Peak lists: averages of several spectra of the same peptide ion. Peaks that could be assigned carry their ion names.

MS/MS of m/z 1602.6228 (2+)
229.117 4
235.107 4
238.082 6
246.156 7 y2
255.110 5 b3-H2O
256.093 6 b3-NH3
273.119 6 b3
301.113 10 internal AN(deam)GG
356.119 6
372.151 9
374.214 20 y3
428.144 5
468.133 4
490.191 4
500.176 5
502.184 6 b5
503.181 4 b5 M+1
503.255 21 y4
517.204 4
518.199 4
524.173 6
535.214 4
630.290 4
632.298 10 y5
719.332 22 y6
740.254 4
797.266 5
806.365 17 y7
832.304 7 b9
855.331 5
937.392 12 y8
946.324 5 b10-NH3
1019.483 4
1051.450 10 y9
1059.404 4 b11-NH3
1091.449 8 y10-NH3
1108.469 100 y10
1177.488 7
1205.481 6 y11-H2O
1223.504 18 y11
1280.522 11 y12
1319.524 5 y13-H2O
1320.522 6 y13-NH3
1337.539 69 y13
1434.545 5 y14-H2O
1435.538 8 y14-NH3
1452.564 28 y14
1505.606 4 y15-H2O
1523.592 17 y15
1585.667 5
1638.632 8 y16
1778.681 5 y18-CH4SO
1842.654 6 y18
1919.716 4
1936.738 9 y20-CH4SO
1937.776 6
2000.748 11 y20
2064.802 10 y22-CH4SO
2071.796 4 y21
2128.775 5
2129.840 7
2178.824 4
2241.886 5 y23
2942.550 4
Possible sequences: {"NASNDGSEGMLGAGTGM(ox)DAN(deam)GGN(deam)GNMSSEEQAR": "99%"}
PTMs: oxidation on M17, deamidation on N20 and deamidation on N23 | Elemental formula: C119H190N40O58S3 | From protein: Peptidoglycan-associated lipoprotein (pal, P0A912) | Position in protein: 27-59 | Organism: Escherichia coli | Order not shown by the fragments: N1-S3, N4-D5, G6-G9, L11-G12, G14-T15, G16-M17, A32-R33

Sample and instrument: The sample originates from Escherichia coli. Note that fragmentation was by HCD.